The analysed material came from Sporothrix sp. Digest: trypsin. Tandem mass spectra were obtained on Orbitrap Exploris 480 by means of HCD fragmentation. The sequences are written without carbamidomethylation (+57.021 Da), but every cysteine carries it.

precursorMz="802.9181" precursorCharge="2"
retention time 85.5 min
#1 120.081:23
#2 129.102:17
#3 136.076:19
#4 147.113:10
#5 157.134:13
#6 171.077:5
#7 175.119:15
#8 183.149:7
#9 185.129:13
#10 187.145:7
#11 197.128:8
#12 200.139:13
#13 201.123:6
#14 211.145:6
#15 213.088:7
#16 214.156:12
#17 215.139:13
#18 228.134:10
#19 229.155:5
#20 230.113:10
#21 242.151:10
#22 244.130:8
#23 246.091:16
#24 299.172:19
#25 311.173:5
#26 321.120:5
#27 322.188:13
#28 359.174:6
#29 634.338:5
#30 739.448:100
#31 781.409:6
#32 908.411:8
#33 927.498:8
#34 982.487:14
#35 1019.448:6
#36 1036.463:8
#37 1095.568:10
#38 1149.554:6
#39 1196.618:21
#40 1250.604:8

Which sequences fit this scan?
QLITIQGDDLADFR [0.99]

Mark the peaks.
immonium F 120.08; y1 175.12; a2 214.16; b2 242.15; internal-IQG 299.17; y2 322.19; y8 908.41; y9-NH3 1019.45; y9 1036.46; y10 1149.55; y11 1250.60

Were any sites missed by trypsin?
None.

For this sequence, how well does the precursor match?
The calculated m/z comes out at 802.9176, for an error of +0.7 ppm.

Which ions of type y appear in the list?
y1, y2, y8, y9, y10 and y11.

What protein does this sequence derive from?
Vacuolar protein sorting-associated protein 13 (VPS13, A0ABP0CE24, Sporothrix eucalyptigena), residues 1217 to 1230; the same sequence is also encoded elsewhere (other genes: 1).